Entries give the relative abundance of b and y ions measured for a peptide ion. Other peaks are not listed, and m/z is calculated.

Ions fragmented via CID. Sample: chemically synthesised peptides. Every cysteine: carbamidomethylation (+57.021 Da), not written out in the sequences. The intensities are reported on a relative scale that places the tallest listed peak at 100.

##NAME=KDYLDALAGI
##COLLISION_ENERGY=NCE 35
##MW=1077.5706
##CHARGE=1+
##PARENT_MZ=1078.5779
mass	RA	annotation
520.277	7	b4
635.304	26	b5
706.341	16	b6
819.425	61	b7
835.456	2	y8
890.462	100	b8
947.483	31	b9
//

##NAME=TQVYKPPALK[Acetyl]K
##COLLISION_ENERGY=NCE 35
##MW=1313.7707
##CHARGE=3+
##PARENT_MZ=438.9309
mass	RA	annotation
230.114	17	b2
329.182	4	b3
348.226	5	y6(2+)
430.302	1	y3
493.805	19	y8(2+)
543.340	100	y9(2+)
598.392	4	y5
607.369	1	y10(2+)
695.445	7	y6
//

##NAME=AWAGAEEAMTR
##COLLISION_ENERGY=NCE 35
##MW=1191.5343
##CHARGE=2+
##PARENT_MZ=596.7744
mass	RA	annotation
175.119	2	y1
258.124	43	b2
276.167	12	y2
304.147	1	y5(2+)
329.161	18	b3
368.668	2	y6(2+)
386.182	7	b4
404.187	2	y7(2+)
407.207	16	y3
432.698	3	y8(2+)
457.219	23	b5
468.216	15	y9(2+)
478.244	17	y4
561.256	11	y10(2+)
586.262	19	b6
607.287	14	y5
715.305	10	b7
736.329	35	y6
786.342	13	b8
807.367	15	y7
864.388	71	y8
917.382	21	b9
935.425	100	y9
1018.430	6	b10
//

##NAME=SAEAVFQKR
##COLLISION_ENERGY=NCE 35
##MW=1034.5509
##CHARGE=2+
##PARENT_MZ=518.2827
mass	RA	annotation
159.076	7	b2
175.119	5	y1
288.119	10	b3
289.674	4	y4(2+)
303.214	8	y2
339.208	5	y5(2+)
359.156	23	b4
374.727	30	y6(2+)
431.272	18	y3
439.248	47	y7(2+)
458.225	9	b5
474.767	15	y8(2+)
578.341	100	y4
605.293	2	b6
677.409	48	y5
733.352	1	b7
748.446	42	y6
877.489	16	y7
//

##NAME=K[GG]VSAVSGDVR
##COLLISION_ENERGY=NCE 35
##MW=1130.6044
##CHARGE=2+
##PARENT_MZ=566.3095
mass	RA	annotation
175.119	2	y1
274.187	11	y2
342.214	30	b2
372.206	2	b7(2+)
389.214	2	y3
429.246	11	b3
429.719	2	b8(2+)
446.236	8	y4
500.283	13	b4
533.268	38	y5
599.351	20	b5
632.336	18	y6
686.383	6	b6
703.373	19	y7
743.405	1	b7
790.405	100	y8
858.432	10	b8
889.474	5	y9
957.500	3	b9
//

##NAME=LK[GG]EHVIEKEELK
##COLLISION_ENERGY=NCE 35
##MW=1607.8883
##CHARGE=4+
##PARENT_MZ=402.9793
mass	RA	annotation
147.113	1	y1
260.197	5	y2
311.669	3	b4(2+)
329.862	2	y8(3+)
361.203	2	b5(2+)
375.549	2	y9(3+)
389.239	100	y3
418.563	2	y10(3+)
444.755	10	y7(2+)
450.574	3	b10(3+)
482.267	2	b7(2+)
485.272	1	b3
488.268	2	b11(3+)
494.290	8	y8(2+)
499.275	44	y11(3+)
518.282	21	y4
622.331	2	b4
627.340	5	y10(2+)
646.377	1	y5
//

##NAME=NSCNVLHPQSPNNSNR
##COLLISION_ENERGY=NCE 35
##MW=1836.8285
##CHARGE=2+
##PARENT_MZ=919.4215
mass	RA	annotation
458.715	1	y8(2+)
476.156	1	b4
575.224	5	b5
575.771	1	y10(2+)
681.847	1	y12(2+)
688.308	3	b6
701.333	9	y6
738.869	2	y13(2+)
788.365	8	y7
818.884	3	y14(2+)
825.367	43	b7
862.400	3	y15(2+)
1013.476	100	y9
1050.479	5	b9
1137.511	4	b10
1150.535	26	y10
1263.619	11	y11
1362.687	2	y12
//

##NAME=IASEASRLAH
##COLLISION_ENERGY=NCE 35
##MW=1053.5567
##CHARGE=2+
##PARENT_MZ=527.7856
mass	RA	annotation
156.077	21	y1
185.128	7	b2
227.114	9	y2
272.160	4	b3
327.688	1	y6(2+)
340.198	5	y3
392.209	5	y7(2+)
401.203	4	b4
435.725	94	y8(2+)
450.251	4	b9(2+)
471.244	42	y9(2+)
472.240	6	b5
496.299	11	y4
583.331	22	y5
654.368	25	y6
715.373	14	b7
783.411	8	y7
828.457	14	b8
870.443	30	y8
899.495	100	b9
941.480	4	y9
//

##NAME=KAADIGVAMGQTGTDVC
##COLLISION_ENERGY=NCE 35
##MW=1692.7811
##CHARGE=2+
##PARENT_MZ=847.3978
mass	RA	annotation
271.176	3	b3
278.117	5	y2
386.203	8	b4
393.144	3	y3
494.192	2	y4
499.287	28	b5
551.213	8	y5
556.309	8	b6
572.295	2	b12(2+)
600.806	3	b13(2+)
651.330	3	b14(2+)
652.261	31	y6
655.377	100	b7
708.843	28	b15(2+)
726.414	53	b8
758.377	96	b16(2+)
780.319	13	y7
837.341	22	y8
857.455	45	b9
914.476	11	b10
968.381	44	y9
1039.418	100	y10
1042.535	41	b11
1138.487	5	y11
1143.583	25	b12
1195.508	34	y12
1200.604	8	b13
1301.652	15	b14
1308.592	11	y13
1416.679	25	b15
1423.619	7	y14
1494.656	3	y15
1515.747	27	b16
//